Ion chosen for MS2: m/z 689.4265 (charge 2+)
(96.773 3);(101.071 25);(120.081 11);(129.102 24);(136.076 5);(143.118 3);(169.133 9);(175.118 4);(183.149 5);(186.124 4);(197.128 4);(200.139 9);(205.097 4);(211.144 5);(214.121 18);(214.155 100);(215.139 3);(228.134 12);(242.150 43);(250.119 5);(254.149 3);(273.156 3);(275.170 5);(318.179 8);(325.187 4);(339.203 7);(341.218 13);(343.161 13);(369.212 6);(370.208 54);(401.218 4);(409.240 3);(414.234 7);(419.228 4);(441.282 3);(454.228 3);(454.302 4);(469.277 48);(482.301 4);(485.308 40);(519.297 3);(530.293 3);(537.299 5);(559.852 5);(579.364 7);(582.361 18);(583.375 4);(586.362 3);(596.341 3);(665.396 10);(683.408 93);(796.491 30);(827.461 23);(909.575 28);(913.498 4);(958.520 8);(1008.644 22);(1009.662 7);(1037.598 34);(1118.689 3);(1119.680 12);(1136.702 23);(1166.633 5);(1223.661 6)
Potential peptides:
  [+57.0215]-AIQVLIPTPLQK (75%)
Measured neutral mass: 1376.838 Da
Labelled peaks:
(96.773 3) = ?;(101.071 25) = a1;(120.081 11) = ?;(129.102 24) = y1-H2O;(136.076 5) = ?;(143.118 3) = ?;(169.133 9) = ?;(175.118 4) = ?;(183.149 5) = internal-IP-CO;(186.124 4) = ?;(197.128 4) = ?;(200.139 9) = internal-QV-CO;(205.097 4) = ?;(211.144 5) = internal-IP;(214.121 18) = ?;(214.155 100) = a2;(215.139 3) = ?;(228.134 12) = internal-QV;(242.150 43) = b2;(250.119 5) = ?;(254.149 3) = ?;(273.156 3) = ?;(275.170 5) = y2;(318.179 8) = ?;(325.187 4) = ?;(339.203 7) = internal-PLQ;(341.218 13) = internal-IQV;(343.161 13) = ?;(369.212 6) = ?;(370.208 54) = b3;(401.218 4) = ?;(409.240 3) = ?;(414.234 7) = ?;(419.228 4) = ?;(441.282 3) = a4;(454.228 3) = ?;(454.302 4) = internal-IQVL;(469.277 48) = b4;(482.301 4) = ?;(485.308 40) = y4;(519.297 3) = ?;(530.293 3) = ?;(537.299 5) = internal-PTPLQ;(559.852 5) = y10-H2O 2+;(579.364 7) = ?;(582.361 18) = b5;(583.375 4) = ?;(586.362 3) = ?;(596.341 3) = ?;(665.396 10) = y6-H2O;(683.408 93) = y6;(796.491 30) = y7;(827.461 23) = ?;(909.575 28) = y8;(913.498 4) = ?;(958.520 8) = ?;(1008.644 22) = y9;(1009.662 7) = ?;(1037.598 34) = ?;(1118.689 3) = y10-H2O;(1119.680 12) = y10-NH3;(1136.702 23) = y10;(1166.633 5) = ?;(1223.661 6) = ?

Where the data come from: The peptides result from digestion with trypsin. Precursors were fragmented using HCD; instrument: Q Exactive.